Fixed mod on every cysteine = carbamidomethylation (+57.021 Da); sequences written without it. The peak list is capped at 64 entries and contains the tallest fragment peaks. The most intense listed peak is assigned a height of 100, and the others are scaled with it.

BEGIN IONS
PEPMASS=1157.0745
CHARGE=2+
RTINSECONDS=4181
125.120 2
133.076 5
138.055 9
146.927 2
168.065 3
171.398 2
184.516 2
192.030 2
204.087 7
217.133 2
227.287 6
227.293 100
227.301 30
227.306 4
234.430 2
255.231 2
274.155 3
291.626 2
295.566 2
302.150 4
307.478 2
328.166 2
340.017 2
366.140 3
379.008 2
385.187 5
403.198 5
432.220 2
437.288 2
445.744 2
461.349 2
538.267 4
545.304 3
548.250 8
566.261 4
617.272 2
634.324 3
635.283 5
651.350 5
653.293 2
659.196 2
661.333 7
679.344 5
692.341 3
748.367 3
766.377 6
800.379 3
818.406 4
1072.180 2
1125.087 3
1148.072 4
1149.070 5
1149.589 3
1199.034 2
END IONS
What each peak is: y3 = 432.220, y4 = 545.304, y5 = 692.341, b3 = 302.150, b4 = 403.198, b5 = 566.261, b6 = 679.344, b7 = 766.377, b4-H2O = 385.187, b5-H2O = 548.250, b6-H2O = 661.333, b7-H2O = 748.367, a3 = 274.155, a5 = 538.267, a6 = 651.350, precursor-H2O 2+ = 1148.072
Possible sequences:
#1 GPFTYISPSNTELTLM(ox)IQER (90%)
Modifications: oxidation on M16
Chemical formula: C102H161N25O34S
Matched intensity: 23%
Bond coverage: 8 of 19
Source protein: Adhesion G protein-coupled receptor E5 (ADGRE5, P48960)
Residues: 348-367
Residues the ladder does not order: G1-F3, P8-L15, Q18-R20

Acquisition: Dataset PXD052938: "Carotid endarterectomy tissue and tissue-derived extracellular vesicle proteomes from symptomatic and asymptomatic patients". The sample was sourced from Homo sapiens. Protease for the digest: trypsin. Recorded with HCD fragmentation (instrument: Orbitrap Exploris 480).